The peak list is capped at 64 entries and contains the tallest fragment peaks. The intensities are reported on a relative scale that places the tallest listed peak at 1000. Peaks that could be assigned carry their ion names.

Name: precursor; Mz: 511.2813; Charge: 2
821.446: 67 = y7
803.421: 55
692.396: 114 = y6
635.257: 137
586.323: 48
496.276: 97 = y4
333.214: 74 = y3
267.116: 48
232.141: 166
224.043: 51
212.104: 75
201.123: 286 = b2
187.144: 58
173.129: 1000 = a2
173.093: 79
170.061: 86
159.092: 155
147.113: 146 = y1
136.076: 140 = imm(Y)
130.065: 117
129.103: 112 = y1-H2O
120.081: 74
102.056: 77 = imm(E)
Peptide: SIEPVYSVK
Certainty: very strong, 99%
Runners-up: none close
Modifications: none | Calculated mass: 1020.5492 Da | Error: -1.1 ppm | Explained intensity: 65% | Cleavages seen: 5 of 8 | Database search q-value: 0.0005 | Protein's organism: Bacillus subtilis | Measured neutral mass: 1020.548 Da | Stretches of unproven order: S1-I2, P4-V5, S7-V8

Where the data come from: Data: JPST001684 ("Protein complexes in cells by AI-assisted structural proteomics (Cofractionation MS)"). The specimen is from Bacillus subtilis subsp. subtilis str. 168. The sample: strain: 168. The peptides come from proteins digested with trypsin. The mass spectrometer was Q Exactive.